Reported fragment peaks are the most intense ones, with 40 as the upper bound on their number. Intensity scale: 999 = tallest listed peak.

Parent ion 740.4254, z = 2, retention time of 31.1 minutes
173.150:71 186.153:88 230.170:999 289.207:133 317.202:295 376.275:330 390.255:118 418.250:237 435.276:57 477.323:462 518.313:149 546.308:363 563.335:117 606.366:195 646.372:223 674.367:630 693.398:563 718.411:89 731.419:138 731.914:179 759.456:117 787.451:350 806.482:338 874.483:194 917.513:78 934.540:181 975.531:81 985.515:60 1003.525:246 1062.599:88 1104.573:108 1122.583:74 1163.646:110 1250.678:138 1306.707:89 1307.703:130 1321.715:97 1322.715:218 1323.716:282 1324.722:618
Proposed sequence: [TMT6plex]-STQQLSETK[TMT6plex]
Match probability: 0.99
Modified residues: a TMT 6/10/11-plex tag on the N-terminus and a TMT 6/10/11-plex tag on K9; Molecular formula: C57[13C]8H112N14[15N]2O22; Backbone bonds with an ion: 8 of 8; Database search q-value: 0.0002; Species: Drosophila melanogaster
Explained peaks:
230.17: cleaved tag
289.21: a1
317.20: b1
376.28: y1
390.26: a2
418.25: b2
477.32: y2
518.31: a3
546.31: b3
606.37: y3
646.37: a4
674.37: b4
693.40: y4
731.42: parent-H2O++
731.91: parent-NH3++
759.46: a5
787.45: b5
806.48: y5
874.48: b6
917.51: y6-NH3
934.54: y6
975.53: a7
985.52: b7-H2O
1003.53: b7
1062.60: y7
1104.57: b8
1163.65: y8

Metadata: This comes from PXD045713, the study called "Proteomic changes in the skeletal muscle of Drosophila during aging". The specimen is from Drosophila melanogaster. Digestion was done with trypsin. Instrument: Orbitrap Fusion, HCD.